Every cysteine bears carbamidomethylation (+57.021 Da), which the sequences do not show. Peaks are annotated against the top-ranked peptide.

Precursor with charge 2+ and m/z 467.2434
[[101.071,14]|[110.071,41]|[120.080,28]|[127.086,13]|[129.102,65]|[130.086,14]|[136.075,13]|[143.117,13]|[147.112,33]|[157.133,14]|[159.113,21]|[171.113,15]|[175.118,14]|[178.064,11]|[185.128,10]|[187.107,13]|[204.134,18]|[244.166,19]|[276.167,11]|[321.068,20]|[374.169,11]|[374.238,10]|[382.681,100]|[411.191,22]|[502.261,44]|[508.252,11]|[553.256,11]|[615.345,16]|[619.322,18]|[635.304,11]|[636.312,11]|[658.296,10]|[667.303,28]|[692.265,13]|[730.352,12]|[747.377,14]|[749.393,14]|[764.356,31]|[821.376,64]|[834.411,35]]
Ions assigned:
| m/z | ion |
|---|---|
| 147.112 | y1 +K |
| 204.134 | y2 +G |
| 374.238 | y4 +GI |
| 619.322 | y6 +NM |
| 747.377 | y7 +Q |
| 834.411 | y8 +S |
| 187.107 | b2 +VS |
| 730.352 | b7 |
| 129.102 | y1-H2O |
| 130.086 | y1-NH3 |
| 159.113 | a2 |
| 101.071 | Q immonium |
Putative IDs:
1. VSQNMGIGK, probability 99%
Formula: C38H68N12O13S
Mass error: -2.9 ppm
Share of listed intensity explained: 30%
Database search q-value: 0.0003
Source protein: Dihydrofolate reductase (DHFR, Q2MH30)
Protein positions: 11-19
Protein's organism: Cricetulus griseus
Cleavage: one end was not made by the enzyme
Residues whose order the peaks leave open: N4-M5, G6-I7

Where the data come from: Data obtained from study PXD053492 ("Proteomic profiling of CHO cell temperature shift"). The sample under study is from Cricetulus griseus. Sample conditions: strain: CHO-K1 (monoclonal antibody producing); material: cells; medium: SFM-II; treatment: temperature shift to 31 °C. The protease used was trypsin. The instrument was Orbitrap Eclipse, and the fragmentation method was HCD.